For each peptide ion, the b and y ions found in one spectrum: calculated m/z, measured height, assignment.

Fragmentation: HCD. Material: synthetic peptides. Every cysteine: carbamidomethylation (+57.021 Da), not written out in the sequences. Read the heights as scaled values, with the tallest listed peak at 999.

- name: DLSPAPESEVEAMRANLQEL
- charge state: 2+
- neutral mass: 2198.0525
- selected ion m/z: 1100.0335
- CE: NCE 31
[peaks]
132.102 = 62 y(1)
229.118 = 999 b(2)
261.145 = 42 y(2)
316.150 = 312 b(3)
389.203 = 146 y(3)
413.203 = 125 b(4)
484.240 = 166 b(5)
502.287 = 42 y(4)
710.336 = 83 b(7)
797.368 = 62 b(8)
843.468 = 229 y(7)
858.417 = 853 y(15) 2+
893.936 = 62 y(16) 2+
926.410 = 62 b(9)
942.462 = 749 y(17) 2+
969.965 = 21 b(18) 2+
974.509 = 208 y(8)
985.978 = 270 y(18) 2+
1025.479 = 42 b(10)
1045.546 = 270 y(9)
1174.589 = 333 y(10)
1273.657 = 187 y(11)
1489.732 = 62 y(13)

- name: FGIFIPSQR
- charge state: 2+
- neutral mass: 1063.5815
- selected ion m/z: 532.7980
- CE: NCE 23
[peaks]
205.097 = 80 b(2)
318.181 = 260 b(3)
390.210 = 10 y(3)
430.753 = 90 y(7) 2+
465.250 = 230 b(4)
487.262 = 999 y(4)
578.334 = 200 b(5)
600.346 = 230 y(5)
747.415 = 370 y(6)
860.499 = 20 y(7)
917.520 = 40 y(8)

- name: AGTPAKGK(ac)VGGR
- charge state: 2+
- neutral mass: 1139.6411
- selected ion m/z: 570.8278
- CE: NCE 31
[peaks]
175.119 = 10 y(1)
230.114 = 60 b(3)
289.162 = 40 y(3)
372.230 = 110 y(7) 2+
388.230 = 40 y(4)
398.203 = 20 b(5)
407.748 = 40 y(8) 2+
456.275 = 999 y(9) 2+
506.799 = 120 y(10) 2+
526.298 = 30 b(6)
535.309 = 40 y(11) 2+
558.336 = 30 y(5)
615.357 = 320 y(6)
743.452 = 150 y(7)
753.425 = 10 b(8)
814.489 = 100 y(8)
911.542 = 230 y(9)